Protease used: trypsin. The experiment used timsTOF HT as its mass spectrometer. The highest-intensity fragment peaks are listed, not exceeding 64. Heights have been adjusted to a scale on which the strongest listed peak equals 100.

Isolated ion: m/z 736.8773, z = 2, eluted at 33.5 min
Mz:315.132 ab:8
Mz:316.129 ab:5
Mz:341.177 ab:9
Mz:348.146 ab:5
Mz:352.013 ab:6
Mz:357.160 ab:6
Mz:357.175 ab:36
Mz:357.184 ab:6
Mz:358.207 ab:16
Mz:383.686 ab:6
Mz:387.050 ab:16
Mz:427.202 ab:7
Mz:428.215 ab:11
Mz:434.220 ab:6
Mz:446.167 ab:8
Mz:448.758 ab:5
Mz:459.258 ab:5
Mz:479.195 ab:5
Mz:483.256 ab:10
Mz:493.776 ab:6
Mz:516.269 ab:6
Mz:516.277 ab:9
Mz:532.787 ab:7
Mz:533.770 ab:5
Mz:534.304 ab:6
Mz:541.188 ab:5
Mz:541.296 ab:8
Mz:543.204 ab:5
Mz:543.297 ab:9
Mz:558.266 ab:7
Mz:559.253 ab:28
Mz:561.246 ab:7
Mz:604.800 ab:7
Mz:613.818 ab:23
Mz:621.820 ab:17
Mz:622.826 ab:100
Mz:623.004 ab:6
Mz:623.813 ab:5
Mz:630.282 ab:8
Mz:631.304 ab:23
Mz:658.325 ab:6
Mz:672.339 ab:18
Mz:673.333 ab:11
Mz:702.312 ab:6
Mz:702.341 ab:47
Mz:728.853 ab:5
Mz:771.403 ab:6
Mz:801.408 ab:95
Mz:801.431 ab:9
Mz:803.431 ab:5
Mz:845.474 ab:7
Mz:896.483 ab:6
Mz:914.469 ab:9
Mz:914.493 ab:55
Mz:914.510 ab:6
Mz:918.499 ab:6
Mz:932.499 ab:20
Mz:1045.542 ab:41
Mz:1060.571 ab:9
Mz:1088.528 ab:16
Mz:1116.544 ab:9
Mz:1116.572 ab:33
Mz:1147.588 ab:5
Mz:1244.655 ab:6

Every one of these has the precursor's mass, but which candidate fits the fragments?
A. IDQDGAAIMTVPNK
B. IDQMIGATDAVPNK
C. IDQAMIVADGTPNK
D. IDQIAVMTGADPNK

C: IDQAMIVADGTPNK.

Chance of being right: 99%
Identified fragments: 622.826 y12^2+; 801.408 y8; 914.493 y9; 702.341 y7; 1045.542 y10; 357.175 b3; 1116.572 y11; 559.253 b5; 613.818 y12-18^2+; 631.304 y6; 672.339 b6; 358.207 y3; 428.215 b4; 341.177 y3-17; 516.277 y5; 315.132 DQA internal; 446.167 DQAM internal; 896.483 y9-18; 771.403 b7; 459.258 y4